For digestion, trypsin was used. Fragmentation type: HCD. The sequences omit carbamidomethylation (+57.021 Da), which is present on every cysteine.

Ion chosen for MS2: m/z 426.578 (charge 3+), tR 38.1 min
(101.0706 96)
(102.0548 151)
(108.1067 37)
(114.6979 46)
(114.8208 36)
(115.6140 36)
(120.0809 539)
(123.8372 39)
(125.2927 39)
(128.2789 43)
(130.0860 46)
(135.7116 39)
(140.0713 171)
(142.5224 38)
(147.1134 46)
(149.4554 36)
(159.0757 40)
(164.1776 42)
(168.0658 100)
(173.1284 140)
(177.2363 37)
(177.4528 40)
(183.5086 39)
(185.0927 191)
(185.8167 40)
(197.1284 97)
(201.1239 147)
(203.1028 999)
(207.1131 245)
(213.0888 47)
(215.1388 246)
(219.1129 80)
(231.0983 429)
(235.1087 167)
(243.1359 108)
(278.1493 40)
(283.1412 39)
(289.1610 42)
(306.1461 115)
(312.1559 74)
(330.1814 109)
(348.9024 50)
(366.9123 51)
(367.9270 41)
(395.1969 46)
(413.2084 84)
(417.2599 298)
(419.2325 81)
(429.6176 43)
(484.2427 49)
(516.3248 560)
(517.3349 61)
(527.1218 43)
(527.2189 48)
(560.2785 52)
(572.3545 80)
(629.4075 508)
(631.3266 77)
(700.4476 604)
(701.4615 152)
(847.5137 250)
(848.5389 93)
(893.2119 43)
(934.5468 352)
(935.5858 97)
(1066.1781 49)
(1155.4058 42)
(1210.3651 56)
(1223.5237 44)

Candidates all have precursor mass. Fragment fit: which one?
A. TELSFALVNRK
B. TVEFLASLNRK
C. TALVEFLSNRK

Chosen: A (TELSFALVNRK). Matches (b and y ions) = 8 for A, 3 for B and 2 for C.

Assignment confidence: confident
Interpreted peaks: 102.0548 = E immonium, 120.0809 = F immonium, 130.0860 = y1-NH3, 147.1134 = y1, 173.1284 = internal-LS-CO, 201.1239 = internal-LS, 203.1028 = a2, 207.1131 = internal-SF-CO, 213.0888 = b2-H2O, 215.1388 = internal-EL-CO, 219.1129 = internal-FA, 231.0983 = b2, 235.1087 = internal-SF, 243.1359 = internal-EL, 306.1461 = internal-SFA, 413.2084 = b4-H2O, 417.2599 = y3, 419.2325 = internal-LSFA, 516.3248 = y4, 560.2785 = b5-H2O, 629.4075 = y5, 700.4476 = y6, 847.5137 = y7, 934.5468 = y8